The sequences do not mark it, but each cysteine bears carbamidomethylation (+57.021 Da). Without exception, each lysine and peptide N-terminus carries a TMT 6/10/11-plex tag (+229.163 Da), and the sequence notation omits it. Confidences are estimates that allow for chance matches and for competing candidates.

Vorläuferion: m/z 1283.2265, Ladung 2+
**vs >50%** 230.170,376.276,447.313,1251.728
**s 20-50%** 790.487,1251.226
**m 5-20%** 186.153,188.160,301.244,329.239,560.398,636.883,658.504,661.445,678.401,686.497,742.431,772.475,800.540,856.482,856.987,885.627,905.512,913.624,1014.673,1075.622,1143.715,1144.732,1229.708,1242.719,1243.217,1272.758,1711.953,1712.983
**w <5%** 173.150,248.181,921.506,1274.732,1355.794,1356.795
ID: VKNLTEEM(ox)AGLDETIAK
Confidence in the match: 99%
Mods: oxidation on M8 | Mass error: +1.7 ppm | Matched intensity: 83% | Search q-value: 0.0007
Identified fragments:
- 230.170: intact tag
- 447.313: y2
- 376.276: y1
- 1251.728: precursor-CH4SO(2+) isotope
- 1251.226: precursor-CH4SO(2+)
- 790.487: y5
- 800.540: b3
- 661.445: y4
- 560.398: y3
- 686.497: b2
- 301.244: a1
- 1272.758: b7
- 1143.715: b6
- 913.624: b4
- 885.627: a4
- 772.475: y5-H2O
- 329.239: b1
- 658.504: a2
- 1075.622: y8
- 1711.953: b12-CH4SO
- 905.512: y6
- 1014.673: b5
- 1356.795: b8-CH4SO isotope
- 1355.794: b8-CH4SO

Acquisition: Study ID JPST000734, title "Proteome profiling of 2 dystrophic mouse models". Derived from Mus musculus. Sample conditions: strain: C57BL/6 background; material: tibialis anterior muscle; health: mixed: healthy and Duchenne muscular dystrophy models; time: 16 weeks of age; multiplexed genotypes: wild type, mdx, mdx52 (3 mice each); fraction: IEF fraction 47. The proteins underwent trypsin digestion. Acquired on Q Exactive with HCD.